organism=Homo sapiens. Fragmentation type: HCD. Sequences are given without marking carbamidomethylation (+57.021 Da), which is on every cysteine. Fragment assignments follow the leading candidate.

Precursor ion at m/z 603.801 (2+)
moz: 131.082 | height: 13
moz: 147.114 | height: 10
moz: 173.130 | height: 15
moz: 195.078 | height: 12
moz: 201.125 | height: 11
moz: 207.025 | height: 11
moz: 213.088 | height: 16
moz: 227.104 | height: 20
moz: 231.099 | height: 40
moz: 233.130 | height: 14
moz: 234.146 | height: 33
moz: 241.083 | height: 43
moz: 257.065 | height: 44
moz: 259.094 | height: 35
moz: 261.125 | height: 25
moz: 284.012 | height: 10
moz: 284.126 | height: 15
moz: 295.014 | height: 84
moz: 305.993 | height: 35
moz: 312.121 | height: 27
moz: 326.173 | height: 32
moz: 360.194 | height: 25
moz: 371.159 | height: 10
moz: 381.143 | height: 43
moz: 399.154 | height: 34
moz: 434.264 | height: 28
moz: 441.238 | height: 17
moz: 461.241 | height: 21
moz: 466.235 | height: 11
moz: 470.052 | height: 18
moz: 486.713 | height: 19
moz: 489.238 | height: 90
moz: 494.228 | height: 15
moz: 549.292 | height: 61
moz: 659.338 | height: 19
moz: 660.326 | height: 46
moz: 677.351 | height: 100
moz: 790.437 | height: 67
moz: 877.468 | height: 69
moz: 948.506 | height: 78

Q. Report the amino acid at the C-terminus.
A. Lysine [K].

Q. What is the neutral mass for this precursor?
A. A neutral mass of 1205.587 Da follows from (m/z − 1.00728) × 2.

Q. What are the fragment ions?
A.
147.114	y1
234.146	y2
434.264	y4
549.292	y5
677.351	y6
790.437	y7
877.468	y8
948.506	y9
259.094	b2
659.338	y6-H2O
660.326	y6-NH3
241.083	b2-H2O
312.121	b3-H2O
399.154	b4-H2O
231.099	a2
173.130	int. SL-CO
201.125	int. SL

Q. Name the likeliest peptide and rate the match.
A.
1. EEASLQDSLSK | 99%

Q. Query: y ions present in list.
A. y1, y2, y4, y5, y6, y7, y8 and y9.

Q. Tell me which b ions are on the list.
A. b2.